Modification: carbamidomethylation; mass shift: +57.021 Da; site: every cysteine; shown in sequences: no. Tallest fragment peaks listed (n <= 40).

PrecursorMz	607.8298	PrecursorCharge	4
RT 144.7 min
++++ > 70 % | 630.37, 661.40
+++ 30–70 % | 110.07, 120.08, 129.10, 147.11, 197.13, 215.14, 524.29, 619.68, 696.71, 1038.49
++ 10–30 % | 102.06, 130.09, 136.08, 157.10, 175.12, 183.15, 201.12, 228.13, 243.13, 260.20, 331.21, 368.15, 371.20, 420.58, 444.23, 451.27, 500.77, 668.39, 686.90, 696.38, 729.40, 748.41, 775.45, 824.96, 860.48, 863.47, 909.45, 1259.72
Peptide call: ELVTEHAFEIPDNIRPGHLIK
Match confidence: fairly confident, 90%
Runners-up: n/a
Modified residues: none | Theoretical neutral mass: 2427.2910 Da | Mass error: -0.4 ppm | Matched intensity: 63% | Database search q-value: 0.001 | Source protein: Lysine-specific demethylase 7A (KDM7A, A0A8V0YJ28) | Position in protein: 420-440 | Neutral mass: 2427.290 Da | Residues the ladder does not order: E1-L2, T4-E5, F8-E9, P11-L19
Ion assignments:
y1 147.11
y2 260.20
y11 1259.72
y11++ 630.37
y11+++ 420.58
y12++ 686.90
y14++ 824.96
y15++ 860.48
y16+++ 619.68
y18+++ 696.38
y19+++ 729.40
b2 243.13
y1-H2O 129.10
y1-NH3 130.09
b8-H2O 909.45
b9-H2O 1038.49
a1 102.06
a2 215.14
internal VT 201.12
internal NI 228.13
immonium H 110.07
immonium F 120.08
y18+++ isotope 696.71

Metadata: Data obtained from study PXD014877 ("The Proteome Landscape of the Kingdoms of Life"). Sample conditions: organism: Gallus gallus; fraction: high-pH fraction 7. Proteins were subjected to digestion with trypsin. Instrument: Q Exactive; fragmentation: HCD.